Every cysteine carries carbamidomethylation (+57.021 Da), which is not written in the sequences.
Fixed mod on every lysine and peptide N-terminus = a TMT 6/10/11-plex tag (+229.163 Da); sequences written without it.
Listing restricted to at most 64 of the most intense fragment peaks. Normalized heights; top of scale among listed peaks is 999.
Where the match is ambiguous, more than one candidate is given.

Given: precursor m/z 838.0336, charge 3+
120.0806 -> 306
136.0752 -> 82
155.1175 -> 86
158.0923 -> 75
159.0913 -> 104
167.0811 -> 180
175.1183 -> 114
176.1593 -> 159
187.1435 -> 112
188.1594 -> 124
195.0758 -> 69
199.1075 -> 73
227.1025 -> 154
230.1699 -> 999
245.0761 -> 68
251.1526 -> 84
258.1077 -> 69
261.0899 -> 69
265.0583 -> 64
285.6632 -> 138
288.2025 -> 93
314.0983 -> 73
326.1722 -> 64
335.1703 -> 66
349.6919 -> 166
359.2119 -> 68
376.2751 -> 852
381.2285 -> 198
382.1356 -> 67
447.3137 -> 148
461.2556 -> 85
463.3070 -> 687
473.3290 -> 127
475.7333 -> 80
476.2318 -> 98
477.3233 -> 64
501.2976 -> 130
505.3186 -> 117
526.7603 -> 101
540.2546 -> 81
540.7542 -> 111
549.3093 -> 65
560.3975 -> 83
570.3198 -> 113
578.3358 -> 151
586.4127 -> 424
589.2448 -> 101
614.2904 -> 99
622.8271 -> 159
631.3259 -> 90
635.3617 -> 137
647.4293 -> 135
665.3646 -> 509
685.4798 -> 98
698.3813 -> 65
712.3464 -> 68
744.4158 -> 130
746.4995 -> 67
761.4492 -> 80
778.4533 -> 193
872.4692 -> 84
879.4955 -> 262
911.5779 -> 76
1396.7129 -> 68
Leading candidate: RDS[Phospho]QS[Phospho]S[Phospho]NEFLTISDSK [0.75] or RDS[Phospho]QSS[Phospho]NEFLT[Phospho]ISDSK [0.10] or RDS[Phospho]QS[Phospho]SNEFLT[Phospho]ISDSK [0.10]
Same sequence; the site is what is uncertain.
Annotation (top candidate): F immonium (120.0806); cleaved tag (230.1699); b2 2+ (251.1526); b3-H3PO4 2+ (285.6632); b4-H3PO4 2+ (349.6919); y1 (376.2751); y2 (463.3070); b2 (501.2976); y3 (578.3358); y4 (665.3646); b4-H3PO4 (698.3813); y5 (778.4533); y6 (879.4955)

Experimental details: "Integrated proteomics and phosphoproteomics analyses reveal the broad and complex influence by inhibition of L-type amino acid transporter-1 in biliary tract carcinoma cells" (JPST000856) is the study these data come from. The specimen is from Homo sapiens. Sample details: strain: KKU-100; material: biliary tract cancer cells; extract: IMAC phosphopeptide enrichment. The peptides result from digestion with trypsin. The instrument used was Q Exactive.